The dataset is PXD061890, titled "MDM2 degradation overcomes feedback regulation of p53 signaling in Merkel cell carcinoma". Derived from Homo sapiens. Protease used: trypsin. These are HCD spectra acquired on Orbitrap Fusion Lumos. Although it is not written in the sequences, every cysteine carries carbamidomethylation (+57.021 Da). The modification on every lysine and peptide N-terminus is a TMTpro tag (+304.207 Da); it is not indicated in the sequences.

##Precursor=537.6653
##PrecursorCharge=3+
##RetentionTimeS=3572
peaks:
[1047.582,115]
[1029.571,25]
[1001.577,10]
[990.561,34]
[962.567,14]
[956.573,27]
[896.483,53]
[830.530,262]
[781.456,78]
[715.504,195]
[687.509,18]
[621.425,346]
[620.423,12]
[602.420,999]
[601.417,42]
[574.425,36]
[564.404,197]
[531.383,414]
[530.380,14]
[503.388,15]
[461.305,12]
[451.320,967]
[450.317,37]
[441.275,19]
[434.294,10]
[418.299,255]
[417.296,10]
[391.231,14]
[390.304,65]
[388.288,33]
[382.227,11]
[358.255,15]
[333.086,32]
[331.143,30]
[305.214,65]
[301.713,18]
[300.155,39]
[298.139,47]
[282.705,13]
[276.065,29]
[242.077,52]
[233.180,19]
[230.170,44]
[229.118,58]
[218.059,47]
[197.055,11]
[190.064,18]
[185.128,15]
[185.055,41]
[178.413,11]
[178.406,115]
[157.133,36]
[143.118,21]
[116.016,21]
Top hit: ILALDCGLK, probability 99%
Modified residues: only the fixed ones; Elemental formula: C60[13C]14H129N13[15N]4O19S; Monoisotopic mass: 1609.9722 Da; Error: +1.1 ppm; Explained intensity: 88%; Bond coverage: 8 of 8
Assigned peaks: internal LA-CO = 157.13; internal LA = 185.13; internal CG-CO = 190.06; internal CG = 218.06; internal LD = 229.12; internal DC = 276.07; y2^2 = 282.71; internal ALD = 300.16; cleaved tag = 305.21; internal CGL = 331.14; internal DCG = 333.09; a1 = 390.30; y4^2 = 391.23; b1 = 418.30; y1-NH3 = 434.29; y1 = 451.32; a2 = 503.39; b2 = 531.38; y2 = 564.40; a3 = 574.43; b3 = 602.42; y3 = 621.43; a4 = 687.51; b4 = 715.50; y4 = 781.46; b5 = 830.53; y5 = 896.48; a6 = 962.57; b6 = 990.56; b7-H2O = 1029.57; b7 = 1047.58